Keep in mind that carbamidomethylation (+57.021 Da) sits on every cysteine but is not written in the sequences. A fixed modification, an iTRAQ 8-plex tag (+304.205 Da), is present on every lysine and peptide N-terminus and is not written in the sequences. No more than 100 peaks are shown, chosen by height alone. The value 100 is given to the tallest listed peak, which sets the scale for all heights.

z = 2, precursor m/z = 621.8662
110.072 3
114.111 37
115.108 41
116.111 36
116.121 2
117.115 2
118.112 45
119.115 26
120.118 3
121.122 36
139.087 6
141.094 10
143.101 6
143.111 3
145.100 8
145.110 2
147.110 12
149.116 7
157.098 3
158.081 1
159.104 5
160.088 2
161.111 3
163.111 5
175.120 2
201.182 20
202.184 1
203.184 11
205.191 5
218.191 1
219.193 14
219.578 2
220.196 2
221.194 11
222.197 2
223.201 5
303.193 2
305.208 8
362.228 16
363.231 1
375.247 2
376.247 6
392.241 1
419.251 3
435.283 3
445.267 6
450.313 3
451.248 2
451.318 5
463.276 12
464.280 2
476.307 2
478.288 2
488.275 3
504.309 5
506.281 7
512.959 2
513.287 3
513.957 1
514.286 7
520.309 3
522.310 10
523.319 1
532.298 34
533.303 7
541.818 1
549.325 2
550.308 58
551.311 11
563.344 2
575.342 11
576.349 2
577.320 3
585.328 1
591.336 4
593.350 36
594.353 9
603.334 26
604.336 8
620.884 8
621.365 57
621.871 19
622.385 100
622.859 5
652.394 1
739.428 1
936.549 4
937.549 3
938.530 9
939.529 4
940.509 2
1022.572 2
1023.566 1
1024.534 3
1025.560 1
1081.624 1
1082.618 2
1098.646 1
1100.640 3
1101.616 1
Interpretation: AQSGSGK (0.85)
Chemical formula: C38[13C]14H91N15[15N]2O17
Precursor mass error: -0.9 ppm
Intensity explained: 29%
Organism: Penaeus vannamei
Neutral mass: 1241.718 Da
Stretches of unproven order: G4-G6
Peaks accounted for: 451.318 y1, 652.394 y4, 739.428 y5, 376.247 b1, 504.309 b2, 591.336 b3, 476.307 a2, 563.344 a3, 621.871 precursor++, 114.111 reporter, 115.108 reporter, 116.111 reporter, 116.121 reporter, 117.115 reporter, 118.112 reporter, 119.115 reporter, 120.118 reporter, 121.122 reporter

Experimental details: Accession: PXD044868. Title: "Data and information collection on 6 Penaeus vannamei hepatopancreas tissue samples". Sample organism: Penaeus vannamei. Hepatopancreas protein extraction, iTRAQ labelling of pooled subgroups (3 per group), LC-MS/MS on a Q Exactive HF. Sample details: material: hepatopancreas; treatment: white spot syndrome virus infection; time: 12 h post infection. The peptides come from proteins digested with trypsin. Data were collected on Q Exactive HF.